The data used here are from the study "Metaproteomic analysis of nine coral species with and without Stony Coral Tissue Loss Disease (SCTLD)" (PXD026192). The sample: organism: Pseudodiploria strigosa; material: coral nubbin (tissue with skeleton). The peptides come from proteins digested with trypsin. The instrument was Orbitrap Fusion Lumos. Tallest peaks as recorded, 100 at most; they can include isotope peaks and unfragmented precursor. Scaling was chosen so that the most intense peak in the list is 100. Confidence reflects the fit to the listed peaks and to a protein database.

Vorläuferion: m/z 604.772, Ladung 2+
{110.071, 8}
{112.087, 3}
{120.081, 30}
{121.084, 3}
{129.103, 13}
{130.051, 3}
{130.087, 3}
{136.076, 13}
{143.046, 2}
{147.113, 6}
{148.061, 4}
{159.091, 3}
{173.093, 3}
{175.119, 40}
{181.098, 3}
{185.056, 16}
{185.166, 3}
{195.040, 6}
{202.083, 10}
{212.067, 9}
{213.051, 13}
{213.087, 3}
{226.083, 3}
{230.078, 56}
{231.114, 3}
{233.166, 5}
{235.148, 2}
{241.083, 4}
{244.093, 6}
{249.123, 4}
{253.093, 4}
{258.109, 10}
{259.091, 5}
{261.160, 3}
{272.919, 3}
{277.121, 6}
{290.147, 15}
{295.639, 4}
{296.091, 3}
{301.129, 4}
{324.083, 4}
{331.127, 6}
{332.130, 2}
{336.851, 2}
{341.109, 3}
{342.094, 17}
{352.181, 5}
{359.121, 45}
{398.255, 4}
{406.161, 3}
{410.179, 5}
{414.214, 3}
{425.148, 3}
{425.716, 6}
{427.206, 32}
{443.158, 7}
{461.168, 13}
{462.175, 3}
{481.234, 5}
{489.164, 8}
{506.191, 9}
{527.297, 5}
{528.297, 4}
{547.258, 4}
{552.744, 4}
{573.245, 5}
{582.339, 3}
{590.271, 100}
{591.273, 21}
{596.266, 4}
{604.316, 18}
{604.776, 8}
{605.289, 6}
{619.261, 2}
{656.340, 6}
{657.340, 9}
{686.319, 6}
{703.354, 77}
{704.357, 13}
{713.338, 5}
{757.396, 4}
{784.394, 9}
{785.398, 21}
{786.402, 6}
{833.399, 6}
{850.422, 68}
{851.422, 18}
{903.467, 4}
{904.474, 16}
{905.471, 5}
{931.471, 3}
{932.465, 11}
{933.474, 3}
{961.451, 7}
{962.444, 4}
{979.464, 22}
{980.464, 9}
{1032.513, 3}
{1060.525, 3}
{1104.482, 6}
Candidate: ENDFIYHDR, probability 99%
Modifications: none; Calculated mass: 1207.5258 Da; Explained intensity: 63%; Bonds covered: 7 of 8; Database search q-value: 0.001; Observed mass: 1207.529 Da; Residues the ladder does not order: E1-N2
Peak assignments: 590.271 -> y4+, 703.354 -> y5+, 850.422 -> y6+, 230.078 -> int(ND), 359.121 -> b3+, 175.119 -> y1+, 427.206 -> y3+, 120.081 -> imm(F), 591.273 -> y4+ 13C, 851.422 -> y6+ 13C, 342.094 -> b3-NH3+, 290.147 -> y2+, 704.357 -> y5+ 13C, 136.076 -> imm(Y), 202.083 -> int(ND-CO), 506.191 -> b4+, 489.164 -> b4-NH3+, 110.071 -> imm(H), 604.776 -> prec++, 331.127 -> a3+, 244.093 -> b2+, 425.716 -> y6++, 833.399 -> y6-NH3+, 233.166 -> int(FI-CO), 573.245 -> y4-NH3+, 352.181 -> y5++, 410.179 -> y3-NH3+, 301.129 -> int(YH), 253.093 -> int(HD), 295.639 -> y4++, 121.084 -> imm(F) 13C, 414.214 -> int(IYH), 341.109 -> b3-H2O+, 226.083 -> b2-H2O+, 261.160 -> int(FI), 112.087 -> imm(R-NH3), 332.130 -> a3+ 13C